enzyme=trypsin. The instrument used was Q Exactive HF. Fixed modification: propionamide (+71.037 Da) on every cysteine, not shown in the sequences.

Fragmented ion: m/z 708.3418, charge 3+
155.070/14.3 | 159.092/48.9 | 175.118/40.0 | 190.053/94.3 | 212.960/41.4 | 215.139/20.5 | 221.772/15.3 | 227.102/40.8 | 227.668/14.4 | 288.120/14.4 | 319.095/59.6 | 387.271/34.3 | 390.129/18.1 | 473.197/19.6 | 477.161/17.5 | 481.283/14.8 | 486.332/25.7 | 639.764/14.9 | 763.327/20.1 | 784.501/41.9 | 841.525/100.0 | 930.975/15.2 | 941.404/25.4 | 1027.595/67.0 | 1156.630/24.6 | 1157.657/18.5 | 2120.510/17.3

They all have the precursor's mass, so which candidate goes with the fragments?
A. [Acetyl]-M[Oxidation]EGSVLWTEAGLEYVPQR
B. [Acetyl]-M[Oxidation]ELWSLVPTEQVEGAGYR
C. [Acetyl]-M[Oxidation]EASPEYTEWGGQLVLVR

C; [Acetyl]-M[Oxidation]EASPEYTEWGGQLVLVR. Matched b and y ions by option: 3 for A, 3 for B and 11 for C.

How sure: 99%
Fragment matches:
m/z 175.12: y1
m/z 387.27: y3
m/z 486.33: y4
m/z 784.50: y7
m/z 841.53: y8
m/z 1027.60: y9
m/z 1156.63: y10
m/z 190.05: b1
m/z 319.10: b2
m/z 390.13: b3
m/z 477.16: b4
m/z 227.10: internal-PE
m/z 159.09: immonium W